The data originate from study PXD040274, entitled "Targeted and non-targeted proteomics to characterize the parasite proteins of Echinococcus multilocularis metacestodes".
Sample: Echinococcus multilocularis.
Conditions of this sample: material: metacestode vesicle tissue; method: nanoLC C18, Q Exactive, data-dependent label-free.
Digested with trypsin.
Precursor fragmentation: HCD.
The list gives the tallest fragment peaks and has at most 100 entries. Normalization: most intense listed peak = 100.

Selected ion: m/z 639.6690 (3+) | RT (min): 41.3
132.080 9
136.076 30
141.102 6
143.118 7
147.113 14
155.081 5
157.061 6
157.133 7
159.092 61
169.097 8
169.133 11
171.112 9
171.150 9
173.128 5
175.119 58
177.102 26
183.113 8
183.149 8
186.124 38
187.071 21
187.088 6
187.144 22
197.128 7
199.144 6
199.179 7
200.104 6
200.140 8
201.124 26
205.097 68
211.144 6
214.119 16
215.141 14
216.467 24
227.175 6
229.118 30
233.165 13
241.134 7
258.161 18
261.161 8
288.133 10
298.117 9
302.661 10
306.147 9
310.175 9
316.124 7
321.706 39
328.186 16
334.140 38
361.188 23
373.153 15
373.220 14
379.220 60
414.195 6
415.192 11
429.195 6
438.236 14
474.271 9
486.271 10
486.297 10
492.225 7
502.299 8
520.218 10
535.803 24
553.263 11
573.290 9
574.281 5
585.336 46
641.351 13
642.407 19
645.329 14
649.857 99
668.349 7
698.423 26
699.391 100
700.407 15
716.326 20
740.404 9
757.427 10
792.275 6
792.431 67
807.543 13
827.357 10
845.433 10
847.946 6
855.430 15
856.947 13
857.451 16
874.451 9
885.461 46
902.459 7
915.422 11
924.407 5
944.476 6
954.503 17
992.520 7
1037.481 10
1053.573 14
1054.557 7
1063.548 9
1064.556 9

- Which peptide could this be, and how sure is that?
  FGEWVEVVVDDRLPTR
ID confidence: almost certain

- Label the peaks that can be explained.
  immonium W = 159.092, int VV-CO = 171.150, y1 = 175.119, a2 = 177.102, int LP-CO = 183.149, int GE = 187.071, b2-H2O = 187.088, int VV = 199.144, int VE-CO = 201.124, b2 = 205.097, int LP = 211.144, int VE = 229.118, a3 = 306.147, int VEV-H2O = 310.175, y5^2+ = 321.706, int VEV = 328.186, b3 = 334.140, int GEW = 373.153, y3 = 373.220, y6^2+ = 379.220, int VVDD = 429.195, y8^2+ = 486.271, a4 = 492.225, b4 = 520.218, y9^2+ = 535.803, y10^2+ = 585.336, y5 = 642.407, y11^2+ = 649.857, y12^2+ = 699.391, y6-NH3 = 740.404, y6 = 757.427, y13^2+ = 792.431, y14-H2O^2+ = 847.946, y7-NH3 = 855.430, y14^2+ = 856.947, y14^2+ isotope = 857.451, y15^2+ = 885.461, y8-NH3 = 954.503, y9-NH3 = 1053.573

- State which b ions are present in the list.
  b2, b3 and b4.

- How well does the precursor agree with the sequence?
  The calculated m/z is 639.6670, so the error is +3.1 ppm.

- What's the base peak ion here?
  The peak at m/z 699.391 belongs to y12^2+, i.e. the last 12 residues (VEVVVDDRLPTR), charge 2+.